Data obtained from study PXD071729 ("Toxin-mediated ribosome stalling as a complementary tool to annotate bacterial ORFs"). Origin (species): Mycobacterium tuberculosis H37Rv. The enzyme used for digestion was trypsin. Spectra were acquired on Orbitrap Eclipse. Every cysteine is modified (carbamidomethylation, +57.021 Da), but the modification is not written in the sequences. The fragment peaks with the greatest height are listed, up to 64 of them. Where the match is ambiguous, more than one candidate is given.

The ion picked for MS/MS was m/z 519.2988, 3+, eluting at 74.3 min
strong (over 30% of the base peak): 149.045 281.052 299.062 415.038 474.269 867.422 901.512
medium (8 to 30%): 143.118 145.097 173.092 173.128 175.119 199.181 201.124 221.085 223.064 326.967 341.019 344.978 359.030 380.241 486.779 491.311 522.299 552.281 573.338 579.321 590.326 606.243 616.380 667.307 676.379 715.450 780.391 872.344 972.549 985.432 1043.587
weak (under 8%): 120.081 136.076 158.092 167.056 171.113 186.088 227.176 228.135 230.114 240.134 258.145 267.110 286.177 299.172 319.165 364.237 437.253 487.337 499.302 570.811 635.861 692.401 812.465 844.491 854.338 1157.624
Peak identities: 145.097 -> a2, 158.092 -> y1-NH3, 173.092 -> b2, 175.119 -> y1, 286.177 -> b3, 299.172 -> int. LNA, 486.779 -> y9^2, 487.337 -> y4, 522.299 -> y10^2, 570.811 -> y11-NH3^2, 579.321 -> y11^2, 616.380 -> y5, 635.861 -> y12^2, 692.401 -> y13^2, 715.450 -> y6, 844.491 -> y7, 901.512 -> y8, 972.549 -> y9, 1043.587 -> y10, 1157.624 -> y11
Candidate: TALLNAAGEVELAKR, 99%
Chemical formula: C67H118N20O22
Precursor mass error: +1.0 ppm
Protein: RNA polymerase sigma factor SigB (sigB, P9WGI5)
Species: Mycobacterium tuberculosis
Residues whose order the peaks leave open: T1-A2, L12-K14
Probably co-isolated: GLSLDDVYR (2+), giving 171.113 -> b2, 258.145 -> b3, 437.253 -> y3, 552.281 -> y4, 667.307 -> y5, 780.391 -> y6, 867.422 -> y7